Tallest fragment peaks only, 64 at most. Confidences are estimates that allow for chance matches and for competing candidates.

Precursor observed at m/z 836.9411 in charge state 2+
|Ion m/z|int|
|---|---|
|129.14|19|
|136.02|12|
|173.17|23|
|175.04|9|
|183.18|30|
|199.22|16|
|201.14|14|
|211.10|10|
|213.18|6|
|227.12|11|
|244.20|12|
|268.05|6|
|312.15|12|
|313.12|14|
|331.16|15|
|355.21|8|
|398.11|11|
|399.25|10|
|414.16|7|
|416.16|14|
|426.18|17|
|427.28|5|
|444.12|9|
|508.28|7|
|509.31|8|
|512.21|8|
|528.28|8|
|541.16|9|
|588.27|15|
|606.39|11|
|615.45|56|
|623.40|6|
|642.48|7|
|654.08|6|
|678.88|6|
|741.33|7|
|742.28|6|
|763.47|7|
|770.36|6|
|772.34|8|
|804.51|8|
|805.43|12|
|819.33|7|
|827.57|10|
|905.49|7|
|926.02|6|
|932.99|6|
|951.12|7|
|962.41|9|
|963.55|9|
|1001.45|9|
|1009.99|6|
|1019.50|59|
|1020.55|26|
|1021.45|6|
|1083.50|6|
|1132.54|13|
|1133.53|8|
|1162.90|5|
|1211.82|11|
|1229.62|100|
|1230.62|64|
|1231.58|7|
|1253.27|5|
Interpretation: SLDGAPIGGTTDQSLLK, confident
Modified residues: none
Chemical formula: C71H121N19O27
Precursor mass error: -0.2 ppm
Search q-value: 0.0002
Ion assignments:
1229.62,y12
1230.62,y12 isotope
1019.50,y10
615.45,y12++
183.18,b2-H2O
1020.55,y10 isotope
173.17,a2
129.14,y1-H2O
426.18,b5-H2O
588.27,y5
416.16,a5
201.14,b2
1132.54,y11
606.39,y12-H2O++
962.41,y9
1001.45,y10-H2O
541.16,b6
444.12,b5
1133.53,y11 isotope
355.21,y3-H2O or b4-H2O
804.51,y7
905.49,y8
427.28,b5-H2O isotope

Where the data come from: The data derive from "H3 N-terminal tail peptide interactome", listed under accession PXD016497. Material from Xenopus laevis was analysed. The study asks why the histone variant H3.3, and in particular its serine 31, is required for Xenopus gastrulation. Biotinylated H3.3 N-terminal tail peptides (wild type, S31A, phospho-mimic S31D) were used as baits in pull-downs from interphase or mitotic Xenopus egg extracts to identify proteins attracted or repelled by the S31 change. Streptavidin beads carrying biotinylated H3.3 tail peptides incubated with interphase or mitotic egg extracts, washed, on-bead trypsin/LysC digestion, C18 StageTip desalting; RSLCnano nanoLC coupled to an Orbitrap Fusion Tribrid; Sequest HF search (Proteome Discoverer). Sample details: material: egg extract; extract: biotinylated H3.3 N-terminal tail peptide pull-down, streptavidin beads. The peptides result from digestion with trypsin. Fragmentation was done with HCD. Expect fragment mass errors of up to 0.5 m/z.